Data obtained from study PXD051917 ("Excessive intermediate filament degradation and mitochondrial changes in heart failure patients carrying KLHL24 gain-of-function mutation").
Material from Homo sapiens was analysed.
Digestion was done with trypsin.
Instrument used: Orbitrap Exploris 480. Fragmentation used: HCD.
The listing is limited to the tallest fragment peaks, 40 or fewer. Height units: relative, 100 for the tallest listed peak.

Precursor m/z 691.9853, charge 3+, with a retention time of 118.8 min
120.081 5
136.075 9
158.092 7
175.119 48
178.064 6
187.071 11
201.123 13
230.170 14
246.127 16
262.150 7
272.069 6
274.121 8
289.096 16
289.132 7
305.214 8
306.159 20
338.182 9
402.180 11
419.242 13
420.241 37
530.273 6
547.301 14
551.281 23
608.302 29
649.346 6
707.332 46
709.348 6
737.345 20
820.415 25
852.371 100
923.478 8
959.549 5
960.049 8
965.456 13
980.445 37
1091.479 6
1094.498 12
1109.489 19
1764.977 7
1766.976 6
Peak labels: [(175.119, "y(1)+ +R"), (306.159, "y(2)+ +M"), (419.242, "y(3)+ +I"), (547.301, "y(4)+ +Q"), (707.332, "y(5)+ +C(+57.02)"), (820.415, "y(6)+ +L"), (980.445, "y(7)+ +C(+57.02)"), (1109.489, "y(8)+ +E"), (420.241, "b(1)+ +(+304.21)-D"), (551.281, "b(2)+ +M"), (608.302, "b(3)+ +G"), (737.345, "b(4)+ +E"), (852.371, "b(5)+ +D"), (965.456, "b(6)+ +L"), (1094.498, "b(7)+ +E"), (158.092, "y(1)-NH3+"), (289.132, "y(2)-NH3+"), (530.273, "y(4)-NH3+"), (1091.479, "y(8)-H2O+"), (709.348, "a(4)+"), (187.071, "internal-GE"), (246.127, "internal-C(+57.02)L-CO"), (274.121, "internal-C(+57.02)L"), (289.096, "internal-C(+57.02)Q"), (402.180, "internal-LC(+57.02)Q"), (305.214, "cleaved tag")]
Interpretation: (+304.21)-DMGEDLEC(+57.02)LC(+57.02)QIMR, high, 99%
Molecular formula: C77[13C]7H141N21[15N]2O29S4
Monoisotopic mass: 2072.9324 Da
Error: +0.8 ppm
Share of listed intensity explained: 84%
Bond coverage: 13 of 13
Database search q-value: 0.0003
Species: Homo sapiens